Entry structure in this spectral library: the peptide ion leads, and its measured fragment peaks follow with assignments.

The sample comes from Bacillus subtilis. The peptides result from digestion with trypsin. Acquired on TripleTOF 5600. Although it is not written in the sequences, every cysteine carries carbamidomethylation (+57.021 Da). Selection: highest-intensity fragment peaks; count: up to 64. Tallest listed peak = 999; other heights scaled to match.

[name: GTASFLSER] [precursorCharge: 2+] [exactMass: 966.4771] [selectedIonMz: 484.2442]
#m/z	int	Ion
110.067	624
119.042	624
120.074	999
131.078	500
136.073	500
141.057	874
175.117	658	y1
189.083	500
207.117	877
217.080	658
221.125	692
227.103	629
235.090	661
269.117	502
288.129	408
348.210	408
391.176	659
391.200	999	y3
466.270	375
487.240	375
504.279	999	y4
539.315	252
619.252	377
634.332	283	y5-NH3
651.350	999	y5
657.028	250
738.344	408
738.378	908	y6
738.402	874
748.365	283
809.400	375	y7
877.851	250
1031.612	250
Confidence in the match: 0.99

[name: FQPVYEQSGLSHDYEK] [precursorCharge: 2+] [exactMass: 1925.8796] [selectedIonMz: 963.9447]
#m/z	int	Ion
136.062	145
136.076	173	imm. Y
141.103	68
147.113	192	y1
165.102	671
169.133	999	int. PV-CO
197.129	703	int. PV
202.564	78
226.119	104	int. QP
242.080	168
253.092	107	int. HD
258.145	131	y2-H2O
259.108	354	b2-NH3
276.134	537	b2
283.141	185
293.110	139	int. YE
330.060	109
360.194	177	int. PVY
439.217	163	y3
506.263	179
691.306	377	y5
708.296	133
778.339	176	y6
948.451	157	y8
1017.435	132
1035.468	401	y9
1146.509	165	y10-NH3
1455.641	198	y12
1456.635	342	y12+i
1651.721	156	b14
Confidence in the match: 0.99